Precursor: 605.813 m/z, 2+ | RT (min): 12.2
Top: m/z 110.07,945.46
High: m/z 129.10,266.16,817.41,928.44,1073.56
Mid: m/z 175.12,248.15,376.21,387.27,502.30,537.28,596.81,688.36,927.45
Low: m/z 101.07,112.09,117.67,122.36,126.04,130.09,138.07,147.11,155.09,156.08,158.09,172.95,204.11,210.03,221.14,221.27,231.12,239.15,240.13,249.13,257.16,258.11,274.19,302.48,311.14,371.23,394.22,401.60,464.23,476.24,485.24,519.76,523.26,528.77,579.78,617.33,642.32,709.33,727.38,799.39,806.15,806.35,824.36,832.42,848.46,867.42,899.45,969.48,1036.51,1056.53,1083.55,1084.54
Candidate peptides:
1. HKQEADDIVR - 99%
Modifications: none
Molecular formula: C50H83N17O18
Calculated mass: 1209.6102 Da
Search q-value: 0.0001
Source protein: Laminin subunit gamma-1 (LAMC1, P11047)
Position in protein: 1190-1199
Taxon: Homo sapiens
Precursor neutral mass: 1209.611 Da
Order taken from the database: none
Annotated peaks: 101.07: imm(Q); 110.07: imm(H); 112.09: imm(R-NH3); 158.09: y1-NH3; 175.12: y1; 248.15: b2-H2O; 249.13: b2-NH3; 257.16: y2-NH3; 258.11: QE internal; 266.16: b2; 274.19: y2; 376.21: b3-H2O; 387.27: y3; 394.22: b3; 464.23: y8-H2O++; 502.30: y4; 523.26: b4; 528.77: y9-NH3++; 537.28: y9++; 596.81: precursor-H2O++; 617.33: y5; 688.36: y6; 709.33: b6; 799.39: y7-H2O; 806.35: b7-H2O; 817.41: y7; 824.36: b7; 927.45: y8-H2O; 928.44: y8-NH3; 945.46: y8; 1036.51: b9; 1056.53: y9-NH3; 1073.56: y9

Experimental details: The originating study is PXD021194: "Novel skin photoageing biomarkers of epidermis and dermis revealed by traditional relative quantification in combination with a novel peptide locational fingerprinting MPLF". The sample was obtained from Homo sapiens. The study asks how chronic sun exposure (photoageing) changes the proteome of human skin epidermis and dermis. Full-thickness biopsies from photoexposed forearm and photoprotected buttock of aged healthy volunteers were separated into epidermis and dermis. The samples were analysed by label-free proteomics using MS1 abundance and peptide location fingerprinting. Cleavage enzyme: trypsin. Run on Q Exactive.